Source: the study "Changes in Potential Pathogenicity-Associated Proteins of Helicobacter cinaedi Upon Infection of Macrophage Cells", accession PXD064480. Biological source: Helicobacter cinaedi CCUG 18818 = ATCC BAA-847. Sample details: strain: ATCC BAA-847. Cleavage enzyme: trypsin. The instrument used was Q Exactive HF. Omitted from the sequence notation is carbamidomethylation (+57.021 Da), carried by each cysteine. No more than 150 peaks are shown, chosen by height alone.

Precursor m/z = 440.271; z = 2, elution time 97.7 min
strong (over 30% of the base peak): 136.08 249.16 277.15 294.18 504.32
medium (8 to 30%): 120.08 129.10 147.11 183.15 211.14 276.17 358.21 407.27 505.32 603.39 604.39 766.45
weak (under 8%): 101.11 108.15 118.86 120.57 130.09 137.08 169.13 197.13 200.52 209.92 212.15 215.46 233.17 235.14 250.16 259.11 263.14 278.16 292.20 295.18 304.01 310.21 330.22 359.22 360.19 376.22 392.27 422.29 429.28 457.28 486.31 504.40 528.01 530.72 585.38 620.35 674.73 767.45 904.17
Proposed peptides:
1) IYVPLFK (prob. 99%)
Elemental formula: C46H70N8O9; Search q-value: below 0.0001; Protein: Phosphoribosylformylglycinamidine cyclo-ligase (purM, A0AAI8QI41); Protein positions: 222-228; Taxon: Helicobacter cinaedi; Neutral mass: 878.527 Da
Peak annotations: 147.11 y1, 294.18 y2, 407.27 y3, 504.32 y4, 603.39 y5, 766.45 y6, 277.15 b2, 376.22 b3, 129.10 y1-18, 130.09 y1-17, 276.17 y2-18, 486.31 y4-18, 358.21 b3-18, 249.16 a2, 169.13 internal-VP-28, 183.15 internal-PL-28, 197.13 internal-VP, 211.14 internal-PL, 235.14 internal-YV-28, 263.14 internal-YV, 310.21 internal-VPL, 360.19 internal-YVP, 457.28 internal-VPLF, 101.11 immonium K, 120.08 immonium F, 136.08 immonium Y, 137.08 immonium Y isotope, 212.15 internal-PL isotope, 250.16 a2 isotope, 278.16 b2 isotope, 295.18 y2 isotope, 359.22 b3-18 isotope, 505.32 y4 isotope, 604.39 y5 isotope, 767.45 y6 isotope